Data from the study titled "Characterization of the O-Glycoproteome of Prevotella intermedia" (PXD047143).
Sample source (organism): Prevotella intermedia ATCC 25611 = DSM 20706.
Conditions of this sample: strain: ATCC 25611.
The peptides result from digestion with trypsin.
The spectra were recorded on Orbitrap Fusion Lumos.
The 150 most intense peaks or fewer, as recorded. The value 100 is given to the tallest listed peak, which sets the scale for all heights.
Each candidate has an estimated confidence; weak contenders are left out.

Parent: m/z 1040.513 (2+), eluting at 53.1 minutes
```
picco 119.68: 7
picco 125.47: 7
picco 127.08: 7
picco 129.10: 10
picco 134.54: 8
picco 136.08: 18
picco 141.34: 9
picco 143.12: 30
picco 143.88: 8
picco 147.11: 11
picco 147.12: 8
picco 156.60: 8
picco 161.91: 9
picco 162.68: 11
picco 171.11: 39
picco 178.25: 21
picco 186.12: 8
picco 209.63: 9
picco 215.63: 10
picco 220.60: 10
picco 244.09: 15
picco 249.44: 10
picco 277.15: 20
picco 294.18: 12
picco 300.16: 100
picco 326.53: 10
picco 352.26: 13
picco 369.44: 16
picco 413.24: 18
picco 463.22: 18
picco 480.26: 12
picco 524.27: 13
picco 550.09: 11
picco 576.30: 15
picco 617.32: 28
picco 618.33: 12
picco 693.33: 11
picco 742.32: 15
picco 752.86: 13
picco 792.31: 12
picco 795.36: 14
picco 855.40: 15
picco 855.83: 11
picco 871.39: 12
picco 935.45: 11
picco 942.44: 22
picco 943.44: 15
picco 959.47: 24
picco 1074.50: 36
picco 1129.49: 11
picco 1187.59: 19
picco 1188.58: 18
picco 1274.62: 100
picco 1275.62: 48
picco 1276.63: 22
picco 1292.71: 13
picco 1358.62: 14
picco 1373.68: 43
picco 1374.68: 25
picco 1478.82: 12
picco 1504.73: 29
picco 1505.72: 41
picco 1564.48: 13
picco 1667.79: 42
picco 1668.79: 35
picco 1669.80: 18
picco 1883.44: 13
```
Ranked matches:
#1 GLEIYMVSLDENVHFWK: 0.98
Modified residues: none
Elemental formula: C97H142N22O27S
Theoretical neutral mass: 2079.0135 Da
Share of listed intensity explained: 65%
Bonds covered: 12 of 16
Interpreted peaks: [(129.10, "y(1)-H2O"), (136.08, "Imm-Y"), (143.12, "a(2)"), (147.11, "y(1)"), (171.11, "b(2)"), (244.09, "int(EN)"), (277.15, "int(IY)"), (300.16, "b(3)"), (413.24, "b(4)"), (480.26, "y(3)"), (576.30, "b(5)"), (617.32, "y(4)"), (618.33, "y(4) isotope"), (752.86, "y(12)++"), (942.44, "y(7)-NH3"), (943.44, "y(7)-NH3 isotope"), (959.47, "y(7)"), (1074.50, "y(8)"), (1187.59, "y(9)"), (1188.58, "y(9) isotope"), (1274.62, "y(10)"), (1275.62, "y(10) isotope"), (1276.63, "y(10) 2nd isotope"), (1373.68, "y(11)"), (1374.68, "y(11) isotope"), (1504.73, "y(12)"), (1667.79, "y(13)"), (1668.79, "y(13) isotope"), (1669.80, "y(13) 2nd isotope")]